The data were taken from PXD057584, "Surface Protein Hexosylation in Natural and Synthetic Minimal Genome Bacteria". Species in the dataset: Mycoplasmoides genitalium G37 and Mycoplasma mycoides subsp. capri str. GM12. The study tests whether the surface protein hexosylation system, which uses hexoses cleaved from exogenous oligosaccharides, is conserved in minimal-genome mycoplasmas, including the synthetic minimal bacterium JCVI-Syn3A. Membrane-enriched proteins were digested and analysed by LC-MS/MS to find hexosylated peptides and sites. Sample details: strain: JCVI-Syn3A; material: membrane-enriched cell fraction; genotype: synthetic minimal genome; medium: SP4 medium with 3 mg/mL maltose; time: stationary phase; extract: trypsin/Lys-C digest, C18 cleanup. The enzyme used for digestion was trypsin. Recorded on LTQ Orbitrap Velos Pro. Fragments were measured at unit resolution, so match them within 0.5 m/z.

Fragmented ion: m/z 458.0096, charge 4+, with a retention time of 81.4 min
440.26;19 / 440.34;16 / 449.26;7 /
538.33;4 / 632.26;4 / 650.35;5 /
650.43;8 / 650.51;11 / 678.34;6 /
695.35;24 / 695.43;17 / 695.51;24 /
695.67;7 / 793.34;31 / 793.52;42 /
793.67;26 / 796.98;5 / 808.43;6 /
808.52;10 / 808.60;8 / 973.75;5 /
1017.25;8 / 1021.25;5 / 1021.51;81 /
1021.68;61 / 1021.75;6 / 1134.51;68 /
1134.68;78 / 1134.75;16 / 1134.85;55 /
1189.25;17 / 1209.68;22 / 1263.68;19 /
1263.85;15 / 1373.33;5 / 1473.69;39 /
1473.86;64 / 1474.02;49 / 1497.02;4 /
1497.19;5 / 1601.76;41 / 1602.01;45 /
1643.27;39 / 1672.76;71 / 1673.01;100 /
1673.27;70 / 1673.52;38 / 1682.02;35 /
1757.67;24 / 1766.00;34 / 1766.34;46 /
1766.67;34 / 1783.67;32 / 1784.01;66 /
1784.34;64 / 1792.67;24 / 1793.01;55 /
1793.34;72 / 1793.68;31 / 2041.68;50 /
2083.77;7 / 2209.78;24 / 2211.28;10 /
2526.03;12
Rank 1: [Carbamidomethyl]-VAKPLEIVEDKDFLR
P(correct): 0.75
Peak assignments:
440.26;19 (?) / 440.34;16 (?) / 449.26;7 (?) /
538.33;4 (a5) / 632.26;4 (?) / 650.35;5 (?) /
650.43;8 (?) / 650.51;11 (?) / 678.34;6 (?) /
695.35;24 (?) / 695.43;17 (?) / 695.51;24 (b6) /
695.67;7 (?) / 793.34;31 (?) / 793.52;42 (y6) /
793.67;26 (?) / 796.98;5 (?) / 808.43;6 (?) /
808.52;10 (b7) / 808.60;8 (?) / 973.75;5 (?) /
1017.25;8 (?) / 1021.25;5 (?) / 1021.51;81 (y8) /
1021.68;61 (?) / 1021.75;6 (?) / 1134.51;68 (?) /
1134.68;78 (y9) / 1134.75;16 (?) / 1134.85;55 (?) /
1189.25;17 (?) / 1209.68;22 (?) / 1263.68;19 (y10) /
1263.85;15 (?) / 1373.33;5 (?) / 1473.69;39 (?) /
1473.86;64 (y12) / 1474.02;49 (?) / 1497.02;4 (?) /
1497.19;5 (?) / 1601.76;41 (?) / 1602.01;45 (y13) /
1643.27;39 (?) / 1672.76;71 (?) / 1673.01;100 (y14) /
1673.27;70 (?) / 1673.52;38 (?) / 1682.02;35 (?) /
1757.67;24 (?) / 1766.00;34 (?) / 1766.34;46 (?) /
1766.67;34 (?) / 1783.67;32 (?) / 1784.01;66 (?) /
1784.34;64 (?) / 1792.67;24 (?) / 1793.01;55 (?) /
1793.34;72 (?) / 1793.68;31 (?) / 2041.68;50 (?) /
2083.77;7 (?) / 2209.78;24 (?) / 2211.28;10 (?) /
2526.03;12 (?)